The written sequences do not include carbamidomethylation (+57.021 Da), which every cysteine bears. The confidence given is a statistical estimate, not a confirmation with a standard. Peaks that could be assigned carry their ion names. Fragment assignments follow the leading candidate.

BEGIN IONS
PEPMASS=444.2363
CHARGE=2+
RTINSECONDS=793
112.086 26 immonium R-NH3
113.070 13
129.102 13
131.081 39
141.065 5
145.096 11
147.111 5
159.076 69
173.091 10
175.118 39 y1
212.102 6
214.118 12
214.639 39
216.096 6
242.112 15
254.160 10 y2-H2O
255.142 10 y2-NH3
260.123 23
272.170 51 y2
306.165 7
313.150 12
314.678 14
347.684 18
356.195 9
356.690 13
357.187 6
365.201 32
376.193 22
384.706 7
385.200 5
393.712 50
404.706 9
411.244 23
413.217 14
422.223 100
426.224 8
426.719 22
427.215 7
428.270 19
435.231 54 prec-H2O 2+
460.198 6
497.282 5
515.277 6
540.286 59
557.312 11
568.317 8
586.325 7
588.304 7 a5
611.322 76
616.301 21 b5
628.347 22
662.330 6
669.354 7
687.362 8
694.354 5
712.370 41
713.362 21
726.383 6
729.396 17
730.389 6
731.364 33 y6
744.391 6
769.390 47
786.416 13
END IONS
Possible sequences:
  RKDSEPR - 60%

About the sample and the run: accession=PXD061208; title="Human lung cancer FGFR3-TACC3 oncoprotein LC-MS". Sampled organism(s): Homo sapiens. Enzyme: trypsin. Instrument: Orbitrap Exploris 480, HCD.